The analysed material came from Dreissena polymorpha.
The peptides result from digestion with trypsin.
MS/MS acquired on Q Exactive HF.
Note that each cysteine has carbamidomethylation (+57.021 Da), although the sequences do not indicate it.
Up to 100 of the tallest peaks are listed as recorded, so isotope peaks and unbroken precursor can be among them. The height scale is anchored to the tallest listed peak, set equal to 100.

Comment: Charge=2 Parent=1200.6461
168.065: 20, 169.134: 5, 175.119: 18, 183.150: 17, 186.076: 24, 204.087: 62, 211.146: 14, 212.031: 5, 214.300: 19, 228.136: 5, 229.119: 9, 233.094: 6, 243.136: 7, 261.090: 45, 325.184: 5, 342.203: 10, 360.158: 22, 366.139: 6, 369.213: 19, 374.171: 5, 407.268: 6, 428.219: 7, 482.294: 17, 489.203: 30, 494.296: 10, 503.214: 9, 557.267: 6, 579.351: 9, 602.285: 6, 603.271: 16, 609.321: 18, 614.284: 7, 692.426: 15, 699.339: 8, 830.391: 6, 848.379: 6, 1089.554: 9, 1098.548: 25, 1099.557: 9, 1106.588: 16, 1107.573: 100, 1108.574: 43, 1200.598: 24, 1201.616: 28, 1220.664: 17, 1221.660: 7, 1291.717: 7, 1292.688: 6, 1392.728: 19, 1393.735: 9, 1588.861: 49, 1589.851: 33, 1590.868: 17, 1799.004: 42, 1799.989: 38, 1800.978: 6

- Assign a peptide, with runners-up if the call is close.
  MEVELPLPVTALPGTATAN(+0.98)AYIK
Confidence: confident
Lower-ranked matches: nothing close

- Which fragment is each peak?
  183.15: int. LP-CO
211.15: int. LP
229.12: int. EV
233.09: a2
243.14: int. EL
261.09: b2
342.20: int. VEL
360.16: b3
369.21: int. PVTA
407.27: int. PLPV
489.20: b4
494.30: y4
579.35: int. PLPVTA
602.29: b5
609.32: y5
699.34: b6
1089.55: y11-H2O
1107.57: y11
1108.57: y11 iso1
1220.66: y12
1221.66: y12 iso1
1392.73: y14
1393.74: y14 iso1
1588.86: y16
1589.85: y16 iso1
1590.87: y16 iso2
1799.00: y18

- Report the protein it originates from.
  Alpha-2-macroglobulin domain-containing protein (DPMN_187017, A0A9D4DPQ8), residues 577 to 599.

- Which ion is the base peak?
  m/z 1107.573 is y11: the last 11 residues (PGTATANAYIK), charge 1+.